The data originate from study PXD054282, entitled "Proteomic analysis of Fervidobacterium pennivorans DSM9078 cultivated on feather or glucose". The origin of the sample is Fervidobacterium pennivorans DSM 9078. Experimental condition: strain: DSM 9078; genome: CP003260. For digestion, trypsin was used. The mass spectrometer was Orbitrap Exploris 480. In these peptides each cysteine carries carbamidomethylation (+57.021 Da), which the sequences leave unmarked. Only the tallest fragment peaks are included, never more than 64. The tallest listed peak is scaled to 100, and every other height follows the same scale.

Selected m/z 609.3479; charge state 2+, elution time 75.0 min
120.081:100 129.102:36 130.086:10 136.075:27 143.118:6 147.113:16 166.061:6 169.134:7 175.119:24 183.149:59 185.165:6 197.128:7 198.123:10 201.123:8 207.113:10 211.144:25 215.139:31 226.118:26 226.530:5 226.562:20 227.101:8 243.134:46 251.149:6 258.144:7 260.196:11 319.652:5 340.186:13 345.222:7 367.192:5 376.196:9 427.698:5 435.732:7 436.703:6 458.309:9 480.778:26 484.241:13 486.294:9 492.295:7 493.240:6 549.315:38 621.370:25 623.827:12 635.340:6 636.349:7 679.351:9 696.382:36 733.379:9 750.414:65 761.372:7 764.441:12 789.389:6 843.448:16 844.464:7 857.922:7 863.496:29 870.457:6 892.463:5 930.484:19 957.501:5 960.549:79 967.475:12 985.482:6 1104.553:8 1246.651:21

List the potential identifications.
SGIPIEYGLIR (99%)

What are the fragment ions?
- 175.119: y1
- 458.309: y4
- 621.370: y5
- 750.414: y6
- 863.496: y7
- 960.549: y8
- 480.778: y8^2
- 258.144: b3
- 930.484: b9
- 340.186: int. PIE
- 136.075: imm(Y)

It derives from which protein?
Amidophosphoribosyltransferase (purF, H9UES0), residues 288 to 298.

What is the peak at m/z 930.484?
m/z 930.484, ion b9, the first 9 residues (SGIPIEYGL), charge 1+.

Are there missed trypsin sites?
Count: 0.